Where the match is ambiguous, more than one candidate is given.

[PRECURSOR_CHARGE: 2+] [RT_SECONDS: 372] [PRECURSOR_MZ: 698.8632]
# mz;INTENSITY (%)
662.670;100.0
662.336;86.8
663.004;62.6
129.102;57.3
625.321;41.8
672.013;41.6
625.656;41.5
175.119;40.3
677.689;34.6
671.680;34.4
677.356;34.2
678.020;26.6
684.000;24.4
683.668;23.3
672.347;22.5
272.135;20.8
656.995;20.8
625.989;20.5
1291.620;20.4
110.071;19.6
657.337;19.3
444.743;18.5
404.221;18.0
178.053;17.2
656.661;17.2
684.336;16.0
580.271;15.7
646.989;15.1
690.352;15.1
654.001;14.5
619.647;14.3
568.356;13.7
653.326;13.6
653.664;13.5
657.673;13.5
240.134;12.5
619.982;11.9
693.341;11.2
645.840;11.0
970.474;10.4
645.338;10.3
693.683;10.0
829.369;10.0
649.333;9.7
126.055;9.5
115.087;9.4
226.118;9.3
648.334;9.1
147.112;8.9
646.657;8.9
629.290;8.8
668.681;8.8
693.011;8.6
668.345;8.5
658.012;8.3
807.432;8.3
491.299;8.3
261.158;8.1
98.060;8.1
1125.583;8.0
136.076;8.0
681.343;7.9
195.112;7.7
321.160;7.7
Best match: none found
Observed mass: 1395.712 Da

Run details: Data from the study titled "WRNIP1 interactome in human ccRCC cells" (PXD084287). Source species: Homo sapiens. Recorded for this sample: strain: 786-O; material: cell lysate immunoprecipitate; health: clear cell renal cell carcinoma; treatment: MG132; time: 6 h; extract: anti-WRNIP1 immunoprecipitation. The sample was digested using trypsin. Spectra were acquired by HCD fragmentation; the instrument was Q Exactive HF.